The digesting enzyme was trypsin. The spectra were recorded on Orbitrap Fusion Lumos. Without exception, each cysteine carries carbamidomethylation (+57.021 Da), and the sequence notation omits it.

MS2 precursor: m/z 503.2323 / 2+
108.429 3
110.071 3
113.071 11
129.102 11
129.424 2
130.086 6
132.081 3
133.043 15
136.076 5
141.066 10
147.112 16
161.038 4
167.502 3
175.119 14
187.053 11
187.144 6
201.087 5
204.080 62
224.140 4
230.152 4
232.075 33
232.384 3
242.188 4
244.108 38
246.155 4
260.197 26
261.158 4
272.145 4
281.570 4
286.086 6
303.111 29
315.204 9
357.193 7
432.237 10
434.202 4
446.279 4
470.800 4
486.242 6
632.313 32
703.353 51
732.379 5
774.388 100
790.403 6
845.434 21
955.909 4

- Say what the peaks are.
  175.119 [y1 +R], 246.155 [y2 +A], 432.237 [y3 +W], 632.313 [y5 +EA], 703.353 [y6 +A], 774.388 [y7 +A], 845.434 [y8 +A], 232.075 [b2 +CA], 303.111 [b3 +A], 486.242 [y4-NH3], 133.043 [a1], 204.080 [a2], 201.087 [internal AE]

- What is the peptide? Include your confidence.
  CAAAEAWAR
Match confidence: near certain, 99%

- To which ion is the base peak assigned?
  m/z 774.388 is assigned as y7, that is, the last 7 residues (AAEAWAR), charge 1+.

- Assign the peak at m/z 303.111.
  Peak m/z 303.111 -> b3: the first 3 residues (CAA), charge 1+.

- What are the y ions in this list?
  y1, y2, y3, y5, y6, y7 and y8.